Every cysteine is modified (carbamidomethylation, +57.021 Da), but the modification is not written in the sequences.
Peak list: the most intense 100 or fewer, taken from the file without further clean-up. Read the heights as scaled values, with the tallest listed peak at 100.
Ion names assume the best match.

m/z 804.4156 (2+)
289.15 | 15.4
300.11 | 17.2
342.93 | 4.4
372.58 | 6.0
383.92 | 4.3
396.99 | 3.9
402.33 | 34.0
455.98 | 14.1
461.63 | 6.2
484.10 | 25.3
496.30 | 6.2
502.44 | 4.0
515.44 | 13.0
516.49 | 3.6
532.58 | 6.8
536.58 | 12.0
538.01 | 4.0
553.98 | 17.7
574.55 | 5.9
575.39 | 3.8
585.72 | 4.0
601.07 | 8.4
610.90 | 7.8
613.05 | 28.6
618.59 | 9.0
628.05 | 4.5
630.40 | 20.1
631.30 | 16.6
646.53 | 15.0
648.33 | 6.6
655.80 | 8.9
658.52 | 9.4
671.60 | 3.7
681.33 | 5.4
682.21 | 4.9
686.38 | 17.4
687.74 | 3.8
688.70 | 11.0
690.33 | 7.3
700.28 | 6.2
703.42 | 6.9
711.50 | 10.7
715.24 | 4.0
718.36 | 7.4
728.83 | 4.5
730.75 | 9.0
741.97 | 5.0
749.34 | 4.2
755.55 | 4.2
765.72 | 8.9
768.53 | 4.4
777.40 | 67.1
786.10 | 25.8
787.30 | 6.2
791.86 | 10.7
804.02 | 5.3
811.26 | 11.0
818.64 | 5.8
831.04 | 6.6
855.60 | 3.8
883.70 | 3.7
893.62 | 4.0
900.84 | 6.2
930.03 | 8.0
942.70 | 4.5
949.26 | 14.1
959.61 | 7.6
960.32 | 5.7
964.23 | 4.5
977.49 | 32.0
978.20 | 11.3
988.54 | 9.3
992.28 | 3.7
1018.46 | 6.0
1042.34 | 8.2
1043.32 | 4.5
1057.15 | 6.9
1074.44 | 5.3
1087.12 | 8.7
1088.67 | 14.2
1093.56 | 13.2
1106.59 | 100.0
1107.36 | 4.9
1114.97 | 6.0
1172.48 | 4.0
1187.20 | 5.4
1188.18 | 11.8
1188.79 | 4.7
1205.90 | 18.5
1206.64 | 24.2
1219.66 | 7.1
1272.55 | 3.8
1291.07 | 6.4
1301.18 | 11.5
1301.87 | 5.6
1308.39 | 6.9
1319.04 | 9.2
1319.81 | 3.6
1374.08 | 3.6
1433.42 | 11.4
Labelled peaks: y2 (289.15); y3 (402.33); y4 (515.44); y5 (630.40); y6 (777.40); y8 (977.49); y9 (1106.59); y9^2+ (553.98); y10 (1219.66); y12^2+ (711.50); b6 (631.30); b7 (718.36); b10 (1093.56); b11 (1206.64); y8-H2O (959.61); y9-H2O (1088.67); b3-H2O (300.11); b7-H2O (700.28); a7 (690.33); y4 13C (516.49)
Ranking: {"EGMAIESLFDIINR": "90%"}
Modified residues: none
Molecular formula: C70H114N18O23S
Calculated mass: 1606.8025 Da
Mass error: +8.8 ppm
Intensity explained: 41%
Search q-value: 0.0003
Source protein: GTPase HflX (hflX, A0A5D0WIK1)
Position in protein: 528-541
Species: Acetobacterium wieringae
Measured neutral mass: 1606.817 Da
Stretches of unproven order: E1-G2, M3-A4, N13-R14

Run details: Species in the dataset: Acetobacterium wieringae and Anaerotignum neopropionicum DSM 3847. The study asks how a synthetic co-culture of the carboxydotrophic acetogen Acetobacterium wieringae strain JM and the propionigenic Anaerotignum neopropionicum converts carbon monoxide into propionate. Co-cultures grown on CO with acetate were sampled for proteomics at the acetogenic phase (day 4) and at later propionigenic phases (days 11 and 15); gel lanes were cut into slices and measured separately. The sample: strain: Acetobacterium wieringae strain JM + Anaerotignum neopropionicum DSM 3847; material: cell pellet; treatment: carbon monoxide with 20 mM acetate; medium: basal medium with 1 mM formate, 0.1 g/L yeast extract, 20 mM acetate, CO/N2/CO2 (50:30:20) headspace; time: day 4; extract: SDS lysate, in-gel trypsin digest; fraction: gel slice 1. Protease for the digest: trypsin. The instrument in this experiment was LTQ Orbitrap; ions were fragmented by CID. The fragment scans are low resolution (about ±0.5 m/z).